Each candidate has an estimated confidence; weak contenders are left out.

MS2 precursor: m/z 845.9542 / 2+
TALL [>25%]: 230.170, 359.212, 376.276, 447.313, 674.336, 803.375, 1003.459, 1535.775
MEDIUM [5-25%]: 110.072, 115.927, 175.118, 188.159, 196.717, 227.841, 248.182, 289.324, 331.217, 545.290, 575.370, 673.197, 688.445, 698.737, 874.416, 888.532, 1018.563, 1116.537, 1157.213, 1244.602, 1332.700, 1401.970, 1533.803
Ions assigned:
| m/z | ion |
|---|---|
| 376.276 | y1 +K[+229.1629] |
| 447.313 | y2 +A |
| 575.370 | y3 +Q |
| 688.445 | y4 +L |
| 888.532 | y6 +AE |
| 1332.700 | y9 +WEE |
| 359.212 | b1 +[+229.1629]-E |
| 545.290 | b2 +W |
| 674.336 | b3 +E |
| 803.375 | b4 +E |
| 874.416 | b5 +A |
| 1003.459 | b6 +E |
| 1116.537 | b7 +L |
| 1244.602 | b8 +Q |
| 331.217 | a1 |
| 230.170 | intact tag |
Peptide call: [+229.1629]-EWEEAELQAK[+229.1629]
ID confidence: 0.99
Elemental formula: C70[13C]8H121N15[15N]2O24
Monoisotopic mass: 1689.8979 Da
Explained intensity: 69%
Precursor neutral mass: 1689.894 Da
Residues the ladder does not order: none

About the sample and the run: The sample was sourced from Homo sapiens. Sample conditions: material: vitreous humor. Proteins were cut into peptides with trypsin. Spectra were recorded on Orbitrap Exploris 480 using HCD fragmentation.